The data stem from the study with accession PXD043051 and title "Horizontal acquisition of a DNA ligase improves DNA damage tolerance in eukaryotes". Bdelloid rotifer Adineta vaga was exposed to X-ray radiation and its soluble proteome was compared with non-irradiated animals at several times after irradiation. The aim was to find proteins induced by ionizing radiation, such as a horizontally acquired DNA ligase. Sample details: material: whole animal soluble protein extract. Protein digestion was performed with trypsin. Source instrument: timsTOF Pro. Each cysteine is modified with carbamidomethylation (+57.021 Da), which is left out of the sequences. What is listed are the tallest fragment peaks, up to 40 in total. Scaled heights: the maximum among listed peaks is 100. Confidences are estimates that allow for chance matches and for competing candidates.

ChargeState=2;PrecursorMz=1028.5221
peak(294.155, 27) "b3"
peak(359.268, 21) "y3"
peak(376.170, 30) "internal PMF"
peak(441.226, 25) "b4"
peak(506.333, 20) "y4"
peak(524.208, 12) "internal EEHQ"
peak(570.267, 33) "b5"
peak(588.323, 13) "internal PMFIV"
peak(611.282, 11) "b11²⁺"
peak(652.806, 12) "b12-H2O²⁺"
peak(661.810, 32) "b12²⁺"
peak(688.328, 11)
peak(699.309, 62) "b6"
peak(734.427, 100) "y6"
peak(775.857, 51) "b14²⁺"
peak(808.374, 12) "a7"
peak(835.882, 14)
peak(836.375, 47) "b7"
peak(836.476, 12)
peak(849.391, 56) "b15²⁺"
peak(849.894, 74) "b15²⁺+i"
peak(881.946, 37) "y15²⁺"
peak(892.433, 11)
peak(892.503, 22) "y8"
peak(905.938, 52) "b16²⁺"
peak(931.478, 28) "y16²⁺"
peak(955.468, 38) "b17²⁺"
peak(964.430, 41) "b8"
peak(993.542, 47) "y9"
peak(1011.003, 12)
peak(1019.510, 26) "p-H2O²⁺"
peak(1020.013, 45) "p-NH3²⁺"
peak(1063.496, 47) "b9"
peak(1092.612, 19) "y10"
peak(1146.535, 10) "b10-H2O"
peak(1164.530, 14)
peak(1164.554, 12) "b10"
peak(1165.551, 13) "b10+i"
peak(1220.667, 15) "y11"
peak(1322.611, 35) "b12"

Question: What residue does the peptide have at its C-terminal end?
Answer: It is lysine (K).

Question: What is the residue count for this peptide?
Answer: Residues: 18.

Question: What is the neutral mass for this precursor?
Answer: (m/z − 1.00728) × 2 = 2055.030 Da.

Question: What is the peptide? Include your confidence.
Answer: GHVFEEHQVTGTPMFIVK
Probability: 99%